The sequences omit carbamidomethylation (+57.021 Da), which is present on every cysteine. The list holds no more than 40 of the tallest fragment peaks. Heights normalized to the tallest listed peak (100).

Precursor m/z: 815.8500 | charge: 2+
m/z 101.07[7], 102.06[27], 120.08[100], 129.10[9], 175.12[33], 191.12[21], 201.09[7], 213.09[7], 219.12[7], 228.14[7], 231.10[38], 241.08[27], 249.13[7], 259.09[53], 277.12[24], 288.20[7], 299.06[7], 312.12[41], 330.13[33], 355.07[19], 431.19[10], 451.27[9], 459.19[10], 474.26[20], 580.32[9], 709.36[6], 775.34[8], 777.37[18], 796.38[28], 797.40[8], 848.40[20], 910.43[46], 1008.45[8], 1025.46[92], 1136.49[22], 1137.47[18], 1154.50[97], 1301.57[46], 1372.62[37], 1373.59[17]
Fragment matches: 175.12 y1+ | 288.20 y2+ | 451.27 y3+ | 580.32 y4+ | 709.36 y5+ | 796.38 y6+ | 910.43 y7+ | 1025.46 y8+ | 1154.50 y9+ | 1301.57 y10+ | 1372.62 y11+ | 259.09 b2+ | 330.13 b3+ | 1008.45 y8-NH3+ | 1136.49 y9-H2O+ | 1137.47 y9-NH3+ | 241.08 b2-H2O+ | 312.12 b3-H2O+ | 459.19 b4-H2O+ | 102.06 a1+ | 231.10 a2+ | 191.12 int(AF-CO) | 201.09 int(EA) | 219.12 int(AF) | 249.13 int(FE-CO) | 277.12 int(FE) | 120.08 imm. F
Candidate peptides:
1. EEAFEDNSEEYIR	high, 99%
Chemical formula: C69H99N17O29
Monoisotopic mass: 1629.6795 Da
Intensity explained: 84%
Protein match: Exportin-2 (CSE1L, P55060)
Residues: 359-371
Organism: Homo sapiens
Measured neutral mass: 1629.685 Da
Residues the ladder does not order: none

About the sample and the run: Species: Homo sapiens. Sample conditions: strain: HMEC; material: cell line. Fragmentation | HCD.